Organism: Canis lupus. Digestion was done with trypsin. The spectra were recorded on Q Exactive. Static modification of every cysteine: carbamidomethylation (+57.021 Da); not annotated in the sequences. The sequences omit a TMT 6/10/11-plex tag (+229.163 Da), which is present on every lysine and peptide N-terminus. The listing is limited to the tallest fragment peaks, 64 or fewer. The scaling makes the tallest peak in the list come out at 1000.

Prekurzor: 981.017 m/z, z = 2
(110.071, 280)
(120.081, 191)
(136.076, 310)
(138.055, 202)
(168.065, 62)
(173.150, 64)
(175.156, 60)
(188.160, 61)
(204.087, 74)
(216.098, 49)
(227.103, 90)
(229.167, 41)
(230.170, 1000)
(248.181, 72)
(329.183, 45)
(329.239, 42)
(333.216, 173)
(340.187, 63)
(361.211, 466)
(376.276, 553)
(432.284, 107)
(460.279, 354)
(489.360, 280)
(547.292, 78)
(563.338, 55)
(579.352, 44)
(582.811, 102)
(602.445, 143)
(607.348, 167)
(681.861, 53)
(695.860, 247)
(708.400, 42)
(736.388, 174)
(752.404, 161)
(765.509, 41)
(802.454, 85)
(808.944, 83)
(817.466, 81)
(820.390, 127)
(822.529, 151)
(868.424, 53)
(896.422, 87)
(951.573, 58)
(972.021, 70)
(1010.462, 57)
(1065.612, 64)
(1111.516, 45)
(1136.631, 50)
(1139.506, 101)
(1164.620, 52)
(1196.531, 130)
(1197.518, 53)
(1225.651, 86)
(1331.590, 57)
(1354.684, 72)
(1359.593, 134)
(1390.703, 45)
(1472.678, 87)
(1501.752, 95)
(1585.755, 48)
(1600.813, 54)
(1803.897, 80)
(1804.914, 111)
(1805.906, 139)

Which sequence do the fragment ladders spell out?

From precursor m/z 981.017 and charge 2+, the neutral mass comes to 1960.019 Da.

The y-ion series, read from the C-terminus, with a start of 19.018 (water plus a proton):
y1 376.276: +357.258 = K(+229.16)
y2 489.360: +113.084 = L/I
y3 602.445: +113.085 = L/I
y4 765.509: +163.064 = Y
y5 822.529: +57.020 = G
y6 951.573: +129.044 = E
y7 1065.612: +114.039 = N
y8 1225.651: +160.039 = C(+57.02)
y9 1354.684: +129.033 = E
y10 1501.752: +147.068 = F
y11 1600.813: +99.061 = V
From the last y ion up to MH+: 360.21 = M with the terminal +229.16

b series read N-terminus first; origin at a proton (1.007):
b1 361.211: +360.204 = M with the terminal +229.16
b2 460.279: +99.068 = V
b3 607.348: +147.069 = F
b4 736.388: +129.040 = E
b5 896.422: +160.034 = C(+57.02)
b6 1010.462: +114.040 = N
b7 1139.506: +129.044 = E
b8 1196.531: +57.025 = G
b9 1359.593: +163.062 = Y
b10 1472.678: +113.085 = L/I
b11 1585.755: +113.077 = L/I
Going from the last b ion to the whole peptide (MH+ minus water): 357.26 = K(+229.16)

The peptide comes out as MVFECNEGYILK, calculated mass 1960.020 Da. Caveat: nothing in these steps tells L from I.

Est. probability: 0.99
Matched peaks:
376.276: y1
489.360: y2
602.445: y3
765.509: y4
822.529: y5
951.573: y6
1065.612: y7
1225.651: y8
1354.684: y9
1501.752: y10
1600.813: y11
361.211: b1
460.279: b2
607.348: b3
736.388: b4
896.422: b5
1010.462: b6
1139.506: b7
1196.531: b8
1359.593: b9
1472.678: b10
1585.755: b11
333.216: a1
432.284: a2
579.352: a3
708.400: a4
868.424: a5
1111.516: a7
1331.590: a9
972.021: precursor-H2O(2+)
120.081: imm F
136.076: imm Y
230.170: whole tag